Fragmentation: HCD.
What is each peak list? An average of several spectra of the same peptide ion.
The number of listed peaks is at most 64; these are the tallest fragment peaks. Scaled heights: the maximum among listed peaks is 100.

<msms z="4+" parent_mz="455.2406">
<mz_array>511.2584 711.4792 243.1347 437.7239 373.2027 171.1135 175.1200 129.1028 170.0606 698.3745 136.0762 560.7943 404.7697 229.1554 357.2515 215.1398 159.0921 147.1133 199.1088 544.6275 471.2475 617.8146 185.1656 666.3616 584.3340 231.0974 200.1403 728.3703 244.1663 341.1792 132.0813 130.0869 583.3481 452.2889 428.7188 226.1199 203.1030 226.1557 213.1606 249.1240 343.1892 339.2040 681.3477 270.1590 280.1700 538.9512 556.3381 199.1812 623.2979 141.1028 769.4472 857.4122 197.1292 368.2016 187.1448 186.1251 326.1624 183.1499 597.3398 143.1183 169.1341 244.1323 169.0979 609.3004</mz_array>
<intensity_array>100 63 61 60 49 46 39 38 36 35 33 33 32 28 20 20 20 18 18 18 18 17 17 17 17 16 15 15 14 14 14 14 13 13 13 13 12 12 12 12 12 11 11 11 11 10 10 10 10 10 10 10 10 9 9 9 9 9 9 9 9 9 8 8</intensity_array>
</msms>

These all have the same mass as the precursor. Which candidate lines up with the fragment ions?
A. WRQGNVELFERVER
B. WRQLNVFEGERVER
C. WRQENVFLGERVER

Best fit: B

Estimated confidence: 99%
Peaks accounted for: y8++ = 511.2584, y7++ = 437.7239, y6++ = 373.2027, y1+ = 175.1200, b5+ = 698.3745, y9++ = 560.7943, W immonium = 159.0921, y13+++ = 544.6275, b3+ = 471.2475, y10++ = 617.8146, b4+ = 584.3340, y6-NH3+ = 728.3703, y7-H2O++ = 428.7188, b2+ = 343.1892, b5-NH3+ = 681.3477, y4++ = 280.1700, a4+ = 556.3381, y7-NH3+ = 857.4122, b2-NH3+ = 326.1624, y10-NH3++ = 609.3004